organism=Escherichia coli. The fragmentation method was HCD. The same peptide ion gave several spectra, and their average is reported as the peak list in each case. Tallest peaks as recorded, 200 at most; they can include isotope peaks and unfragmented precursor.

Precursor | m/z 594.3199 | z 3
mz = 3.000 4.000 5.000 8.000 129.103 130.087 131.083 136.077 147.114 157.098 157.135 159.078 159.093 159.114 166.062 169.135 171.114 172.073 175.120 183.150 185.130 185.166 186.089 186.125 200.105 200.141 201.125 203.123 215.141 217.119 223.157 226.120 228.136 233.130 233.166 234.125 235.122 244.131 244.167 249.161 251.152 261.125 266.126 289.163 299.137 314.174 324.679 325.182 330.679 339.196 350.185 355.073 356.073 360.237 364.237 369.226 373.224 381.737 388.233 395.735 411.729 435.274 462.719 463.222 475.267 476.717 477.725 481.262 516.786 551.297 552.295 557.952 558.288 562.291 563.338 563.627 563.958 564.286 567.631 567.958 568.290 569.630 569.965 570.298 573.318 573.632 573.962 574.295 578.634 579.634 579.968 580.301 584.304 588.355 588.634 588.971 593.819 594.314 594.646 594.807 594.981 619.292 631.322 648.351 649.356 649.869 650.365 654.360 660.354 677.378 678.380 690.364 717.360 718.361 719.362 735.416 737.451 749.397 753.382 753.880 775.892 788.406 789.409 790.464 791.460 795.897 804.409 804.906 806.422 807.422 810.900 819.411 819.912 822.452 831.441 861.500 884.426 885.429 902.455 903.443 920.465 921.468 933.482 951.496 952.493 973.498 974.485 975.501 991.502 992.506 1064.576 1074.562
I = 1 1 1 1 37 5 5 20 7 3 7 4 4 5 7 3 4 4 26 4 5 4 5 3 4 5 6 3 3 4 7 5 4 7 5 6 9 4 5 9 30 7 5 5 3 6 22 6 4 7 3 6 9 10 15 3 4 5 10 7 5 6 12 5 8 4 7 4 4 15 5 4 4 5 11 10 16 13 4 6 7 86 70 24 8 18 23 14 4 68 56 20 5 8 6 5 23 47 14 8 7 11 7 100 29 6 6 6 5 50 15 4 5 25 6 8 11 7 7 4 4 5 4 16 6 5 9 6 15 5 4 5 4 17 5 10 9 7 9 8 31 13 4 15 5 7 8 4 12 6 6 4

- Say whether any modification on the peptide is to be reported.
  No, none.

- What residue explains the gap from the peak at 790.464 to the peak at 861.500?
  The gap is 71.036, which matches alanine (A), residue mass 71.037.

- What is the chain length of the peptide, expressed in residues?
  A total of 16 residues.

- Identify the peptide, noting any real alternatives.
  LHLAQNLANGTPYVNR
Confidence: secure, 99%
Alternatives: none

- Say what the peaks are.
  175.120 is y1 | 289.163 is y2 | 388.233 is y3 | 551.297 is y4 | 648.351 is y5 | 324.679 is y5(2+) | 749.397 is y6 | 806.422 is y7 | 920.465 is y8 | 991.502 is y9 | 251.152 is b2 | 364.237 is b3 | 435.274 is b4 | 563.338 is b5 | 677.378 is b6 | 339.196 is b6(2+) | 790.464 is b7 | 395.735 is b7(2+) | 861.500 is b8 | 516.786 is b10(2+) | 631.322 is y5-17 | 788.406 is y7-18 | 902.455 is y8-18 | 903.443 is y8-17 | 973.498 is y9-18 | 660.354 is b6-17 | 330.679 is b6-17(2+) | 223.157 is a2 | 131.083 is internal GT-28 | 157.135 is internal LA-28 | 159.078 is internal GT | 172.073 is internal NG | 185.130 is internal LA | 186.089 is internal AN | 200.105 is internal AQ | 200.141 is internal NL-28 | 228.136 is internal NL | 233.130 is internal PY-28 | 261.125 is internal PY | 136.077 is imm. Y | 325.182 is y5(2+) iso1 | 552.295 is y4 iso1 | 649.356 is y5 iso1 | 650.365 is y5 iso2 | 678.380 is b6 iso1 | 789.409 is y7-18 iso1 | 791.460 is b7 iso1 | 807.422 is y7 iso1 | 921.468 is y8 iso1 | 974.485 is y9-18 iso1 | 975.501 is y9-18 iso2 | 992.506 is y9 iso1